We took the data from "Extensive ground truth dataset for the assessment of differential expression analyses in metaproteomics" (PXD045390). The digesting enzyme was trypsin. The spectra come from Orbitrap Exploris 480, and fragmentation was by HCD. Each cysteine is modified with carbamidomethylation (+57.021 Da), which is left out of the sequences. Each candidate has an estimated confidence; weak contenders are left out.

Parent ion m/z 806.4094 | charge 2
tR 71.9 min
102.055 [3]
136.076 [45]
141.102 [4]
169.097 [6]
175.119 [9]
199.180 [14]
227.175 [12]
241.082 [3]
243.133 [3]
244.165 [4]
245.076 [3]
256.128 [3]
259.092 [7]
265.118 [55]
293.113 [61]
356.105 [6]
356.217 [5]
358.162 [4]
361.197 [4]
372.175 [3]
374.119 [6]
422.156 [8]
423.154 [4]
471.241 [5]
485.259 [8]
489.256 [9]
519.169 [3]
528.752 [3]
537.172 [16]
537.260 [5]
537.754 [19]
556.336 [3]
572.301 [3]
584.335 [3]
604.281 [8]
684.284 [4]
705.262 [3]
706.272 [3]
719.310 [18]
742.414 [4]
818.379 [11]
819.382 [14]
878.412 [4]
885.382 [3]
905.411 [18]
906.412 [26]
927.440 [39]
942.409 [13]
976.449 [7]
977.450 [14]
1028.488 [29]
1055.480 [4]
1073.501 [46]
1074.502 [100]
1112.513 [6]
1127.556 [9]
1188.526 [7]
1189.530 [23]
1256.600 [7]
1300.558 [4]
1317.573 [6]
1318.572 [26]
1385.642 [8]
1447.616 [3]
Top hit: LLEEVTPEEAEQPK (50%) / LIEEVTPEEAEQPK (50%)
These differ only by I and L, which have the same mass.
Observed mass: 1610.804 Da
Assignments under the best match:
ion	m/z
imm(E)	102.06
a2	199.18
b2	227.18
y2	244.17
b3	356.22
b4	485.26
y5	572.30
y8	927.44
y9	1028.49
y10	1127.56
y11	1256.60
y12	1385.64
Apparently also in the isolation window: YEEDPASVDDQWR [z=2] - y1 175.12, b2 293.11, y2 361.20, b3 422.16, y3 489.26, y4 604.28, y5 719.31, y6 818.38, y7 905.41, y8 976.45, y9 1073.50, y10 1188.53, y11 1317.57